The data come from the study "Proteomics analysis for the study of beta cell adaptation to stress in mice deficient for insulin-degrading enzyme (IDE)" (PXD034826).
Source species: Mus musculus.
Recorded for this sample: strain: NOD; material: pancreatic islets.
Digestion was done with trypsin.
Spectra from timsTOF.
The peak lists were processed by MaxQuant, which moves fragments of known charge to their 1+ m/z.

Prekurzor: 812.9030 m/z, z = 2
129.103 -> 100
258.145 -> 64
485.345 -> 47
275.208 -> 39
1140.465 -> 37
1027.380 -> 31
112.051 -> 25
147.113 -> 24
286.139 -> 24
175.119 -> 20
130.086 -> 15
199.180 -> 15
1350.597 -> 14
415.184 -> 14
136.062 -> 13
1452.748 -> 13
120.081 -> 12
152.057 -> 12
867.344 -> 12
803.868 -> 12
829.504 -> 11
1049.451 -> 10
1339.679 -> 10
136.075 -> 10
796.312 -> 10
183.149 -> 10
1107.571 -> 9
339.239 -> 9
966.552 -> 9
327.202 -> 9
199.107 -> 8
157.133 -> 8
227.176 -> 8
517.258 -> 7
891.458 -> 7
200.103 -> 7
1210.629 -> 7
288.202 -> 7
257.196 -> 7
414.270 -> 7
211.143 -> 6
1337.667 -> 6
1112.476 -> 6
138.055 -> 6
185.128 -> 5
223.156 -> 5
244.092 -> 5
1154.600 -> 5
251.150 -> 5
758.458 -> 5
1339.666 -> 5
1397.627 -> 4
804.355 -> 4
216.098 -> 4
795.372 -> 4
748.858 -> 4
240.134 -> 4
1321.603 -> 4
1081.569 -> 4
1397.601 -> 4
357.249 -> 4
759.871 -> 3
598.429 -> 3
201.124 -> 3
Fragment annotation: y1 +K 147.113 | y2 +K 275.208 | y4 +PI 485.345 | y5 +I 598.429 | y6 +C(cam) 758.458 | y7 +A 829.504 | y8 +H 966.552 | y9 +D 1081.569 | y10 +E 1210.629 | y11 +E 1339.666 | y12 +L 1452.748 | b2 +(cam)-DL 286.139 | b3 +E 415.184 | b6 +EDH 796.312 | b7 +A 867.344 | b8 +C(cam) 1027.380 | b9 +I 1140.465 | b11 +PI 1350.597 | y1-H2O 129.103 | y1-NH3 130.086 | y2-H2O 257.196 | a2 258.145 | internal IP-CO 183.149 | internal IP 211.143 | internal PIK 339.239
Candidate sequences:
1. (cam)-DLEEDHAC(cam)IPIKK (0.85)
2. another sequence or form (0.15)
PTMs: carbamidomethylation on the N-terminus and carbamidomethylation on C8
Formula: C69H113N19O24S
Monoisotopic mass: 1623.7927 Da
Precursor mass error: -0.7 ppm
Intensity explained: 63%
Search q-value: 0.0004
Protein's organism: Mus musculus
Neutral mass: 1623.791 Da
Order taken from the database: P10-I11